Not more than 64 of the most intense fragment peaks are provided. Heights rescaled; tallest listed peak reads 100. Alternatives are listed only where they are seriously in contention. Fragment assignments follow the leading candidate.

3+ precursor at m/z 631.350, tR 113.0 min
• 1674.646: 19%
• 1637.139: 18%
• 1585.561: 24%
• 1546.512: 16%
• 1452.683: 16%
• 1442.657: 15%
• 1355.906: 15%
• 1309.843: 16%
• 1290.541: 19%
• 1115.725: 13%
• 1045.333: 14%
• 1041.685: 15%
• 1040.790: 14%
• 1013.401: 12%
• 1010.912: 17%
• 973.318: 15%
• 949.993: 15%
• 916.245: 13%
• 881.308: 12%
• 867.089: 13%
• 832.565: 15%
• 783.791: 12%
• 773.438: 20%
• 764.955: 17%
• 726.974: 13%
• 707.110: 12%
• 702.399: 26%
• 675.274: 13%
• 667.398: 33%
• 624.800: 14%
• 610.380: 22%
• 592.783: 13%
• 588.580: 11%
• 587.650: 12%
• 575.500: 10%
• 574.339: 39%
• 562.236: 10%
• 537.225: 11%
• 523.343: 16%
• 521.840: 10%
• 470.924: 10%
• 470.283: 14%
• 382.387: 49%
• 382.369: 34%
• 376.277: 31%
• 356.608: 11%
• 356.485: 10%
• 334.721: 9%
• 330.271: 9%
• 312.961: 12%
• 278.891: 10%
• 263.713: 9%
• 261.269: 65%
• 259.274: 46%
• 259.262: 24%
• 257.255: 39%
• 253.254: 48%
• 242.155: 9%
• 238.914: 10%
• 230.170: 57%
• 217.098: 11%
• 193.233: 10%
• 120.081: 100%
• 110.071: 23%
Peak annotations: 376.277 y1 +K(+229.16) | 523.343 y2 +F | 610.380 y3 +S | 667.398 y4 +G | 574.339 b3 +K(+229.16)TD | 702.399 b4 +Q | 773.438 b5 +A | 330.271 a1 | 120.081 imm(F) | 230.170 cleaved tag
Putative peptide: K(+229.16)TDQAFSAFGSFK(+229.16) (good)
PTMs: a TMT 6/10/11-plex tag on K1 and a TMT 6/10/11-plex tag on K13
Formula: C82[13C]8H136N18[15N]2O24
Calculated monoisotopic mass: 1891.0245 Da
Intensity explained: 27%
Bond coverage: 7 of 12
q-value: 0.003
From protein: Uncharacterized protein (MGAL_10B092341B, A0A8B6GRI6)
Residues: 376-388
Taxon: Mytilus galloprovincialis
Measured neutral mass: 1891.028 Da

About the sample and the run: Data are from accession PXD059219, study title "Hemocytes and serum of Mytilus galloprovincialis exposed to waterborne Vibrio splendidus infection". Species sampled: Mytilus galloprovincialis. Recorded for this sample: run type: fraction series; material: hemocytes; tmt mix: 5 control and 5 Vibrio splendidus infected pools; fraction: high pH fraction 7. Digest: trypsin. Instrument of acquisition: LTQ Orbitrap Elite.